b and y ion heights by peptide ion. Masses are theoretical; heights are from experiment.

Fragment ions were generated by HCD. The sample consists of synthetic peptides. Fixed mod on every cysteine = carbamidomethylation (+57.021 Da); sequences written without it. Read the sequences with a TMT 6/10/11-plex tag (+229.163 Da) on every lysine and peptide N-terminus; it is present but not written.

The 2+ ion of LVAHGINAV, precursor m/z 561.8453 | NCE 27
189.123:20 y2
303.166:80 y3
325.713:70 b4++
343.254:20 b1
354.224:400 b5++
410.766:250 b6++
416.250:10 y4
442.323:30 b2
467.787:829 b7++
473.272:20 y5
503.306:999 b8++
513.360:100 b3
610.331:30 y6
650.419:140 b4
707.440:70 b5
820.524:130 b6

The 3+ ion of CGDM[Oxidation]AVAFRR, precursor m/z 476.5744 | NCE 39
166.114:21 y2++
175.119:593 y1
239.648:42 y3++
275.166:125 y4++
324.701:156 y5++
331.220:21 y2
360.219:198 y6++
390.201:104 b1
433.737:83 y7++
447.222:114 b2
478.288:104 y3
549.326:260 y4
562.249:999 b3
627.302:21 b9++
648.394:73 y5
709.285:114 b4
719.431:31 y6
780.322:94 b5

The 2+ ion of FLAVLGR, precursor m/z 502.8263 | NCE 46
175.119:500 y1
232.140:120 y2
345.224:90 y3
377.239:450 b1
444.293:70 y4
490.323:589 b2
515.330:130 y5
561.360:999 b3
628.414:130 y6
660.428:240 b4
773.512:20 b5

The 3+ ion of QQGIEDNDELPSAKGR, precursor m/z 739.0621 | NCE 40
175.119:210 y1
232.140:80 y2
295.203:20 y3++
330.721:40 y4++
358.229:529 b1
374.237:30 y5++
422.764:539 y6++
479.306:370 y7++
486.287:340 b2
543.309:559 b3
543.827:350 y8++
589.398:40 y3
601.341:50 y9++
656.393:549 b4
658.362:220 y10++
660.435:50 y4
715.875:50 y11++
747.467:120 y5
780.397:50 y12++
785.435:330 b5
836.939:20 y13++
844.520:999 y6
865.450:70 y14++
900.462:410 b6
957.604:160 y7
1014.505:110 b7
1021.034:90 b15++
1086.647:120 y8
1129.532:440 b8
1201.674:50 y9
1258.575:260 b9
1315.717:80 y10
1371.659:60 b10
1430.744:60 y11
1559.786:50 y12
1729.892:30 y14

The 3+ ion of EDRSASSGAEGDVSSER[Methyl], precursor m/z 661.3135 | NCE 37
189.135:440 y1
315.674:130 b3++
318.177:30 y2
359.213:50 b1
394.709:30 b5++
405.209:60 y3
438.225:40 b6++
474.240:130 b2
481.741:40 b7++
492.241:210 y4
510.251:110 b8++
545.770:130 b9++
591.310:410 y5
610.291:230 b10++
630.341:10 b3
638.802:80 b11++
696.315:999 b12++
706.337:80 y6
745.850:140 b13++
754.850:120 y15++
763.358:300 y7
789.366:90 b14++
812.364:90 y16++
832.882:50 b15++
892.401:130 y8
897.403:90 b16++
963.438:50 y9
1019.496:20 b8
1020.459:70 y10
1090.533:20 b9
1107.491:40 y11
1194.523:30 y12
1265.560:20 y13
1352.592:20 y14
1391.624:20 b12

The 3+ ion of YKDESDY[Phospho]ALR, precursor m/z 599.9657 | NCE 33
175.119:649 y1
288.203:50 y2
359.240:20 y3
375.749:90 b2++
393.234:70 b1
433.263:999 b3++
497.784:270 b4++
541.300:60 b5++
598.814:779 b6++
602.270:370 y4
703.332:70 y9++
717.297:30 y5
720.328:220 b7++
755.847:360 b8++
804.329:130 y6
812.389:320 b9++
933.371:150 y7
1048.398:30 y8

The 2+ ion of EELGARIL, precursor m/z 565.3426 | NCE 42
132.102:100 y1
245.186:150 y2
359.213:370 b1
401.287:70 y3
443.253:899 b6++
472.324:60 y4
488.255:789 b2
499.795:90 b7++
529.346:260 y5
601.339:450 b3
642.430:450 y6
658.361:999 b4
729.398:519 b5
771.472:420 y7

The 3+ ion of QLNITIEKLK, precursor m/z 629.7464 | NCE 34
358.229:848 b1
376.276:726 y1
423.812:787 y3++
471.313:313 b2
488.334:323 y4++
489.360:373 y2
544.876:212 y5++
585.356:414 b3
595.400:474 y6++
651.942:272 y7++
698.440:262 b4
699.940:414 b8++
708.963:585 y8++
756.482:242 b9++
765.505:999 y9++
799.488:151 b5
846.618:141 y3
912.572:91 b6
975.660:161 y4
1041.614:131 b7
1088.744:50 y5
1189.792:91 y6

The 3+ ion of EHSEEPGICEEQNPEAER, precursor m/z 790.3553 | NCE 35
175.119:200 y1
248.639:60 b2++
292.156:90 b3++
301.151:40 y5++
304.162:60 y2
356.677:200 b4++
358.172:20 y6++
359.213:150 b1
375.199:200 y3
421.198:509 b5++
422.201:20 y7++
469.724:210 b6++
496.272:260 b2
498.235:500 b7++
504.241:50 y4
554.777:70 b8++
583.304:170 b3
601.294:659 y5
634.793:40 b9++
699.314:50 b10++
712.346:410 b4
715.337:290 y6
763.835:20 b11++
764.838:100 y13++
827.864:10 b12++
841.389:999 b5
843.396:310 y7
937.397:20 y16++
938.442:40 b6
972.438:330 y8
995.463:320 b7
1101.481:310 y9
1108.547:190 b8
1261.511:549 y10
1268.578:20 b9
1374.595:50 y11
1397.620:10 b10
1431.617:100 y12
1526.663:10 b11
1528.670:80 y13

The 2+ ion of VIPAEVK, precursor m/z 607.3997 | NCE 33
329.239:719 b1
376.276:290 y1
386.742:50 y5++
442.323:859 b2
475.344:160 y2
539.375:10 b3
604.387:80 y3
610.413:30 b4
675.424:70 y4
739.455:100 b5
772.477:999 y5
838.524:30 b6
885.561:250 y6

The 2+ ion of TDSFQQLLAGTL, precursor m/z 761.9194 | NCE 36
132.102:60 y1
233.150:110 y2
331.218:30 b1
446.245:130 b2
533.277:400 b3
680.345:589 b4
808.404:529 b5
936.462:999 b6
1049.547:410 b7
1162.631:140 b8
1233.668:60 b9

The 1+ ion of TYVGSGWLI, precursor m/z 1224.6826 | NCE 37
245.186:30 y2
331.218:769 b1
494.281:999 b2
593.350:350 b3
650.371:340 b4
737.403:230 b5
794.425:380 b6
980.504:130 b7
1093.588:50 b8